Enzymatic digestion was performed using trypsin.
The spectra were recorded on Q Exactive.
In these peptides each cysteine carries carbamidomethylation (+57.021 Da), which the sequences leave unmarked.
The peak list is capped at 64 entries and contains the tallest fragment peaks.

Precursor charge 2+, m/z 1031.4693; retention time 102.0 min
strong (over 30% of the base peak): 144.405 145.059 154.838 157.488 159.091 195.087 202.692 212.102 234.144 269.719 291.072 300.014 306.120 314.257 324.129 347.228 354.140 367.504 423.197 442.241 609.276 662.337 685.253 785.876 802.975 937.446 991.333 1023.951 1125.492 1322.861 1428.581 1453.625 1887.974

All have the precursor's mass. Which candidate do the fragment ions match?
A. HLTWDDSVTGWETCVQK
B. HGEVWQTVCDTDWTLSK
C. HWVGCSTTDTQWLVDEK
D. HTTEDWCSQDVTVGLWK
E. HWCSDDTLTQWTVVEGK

Choice B (HGEVWQTVCDTDWTLSK). Tally of matched b and y ions: 0 for A, 9 for B, 0 for C, 0 for D and 0 for E.

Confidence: confident, 99%
Peak labels:
mz,ion
159.091,immonium W
195.087,b2
234.144,y2
306.120,b3-H2O
324.129,b3
347.228,y3
423.197,b4
609.276,b5
937.446,b8
1125.492,y9
1428.581,b12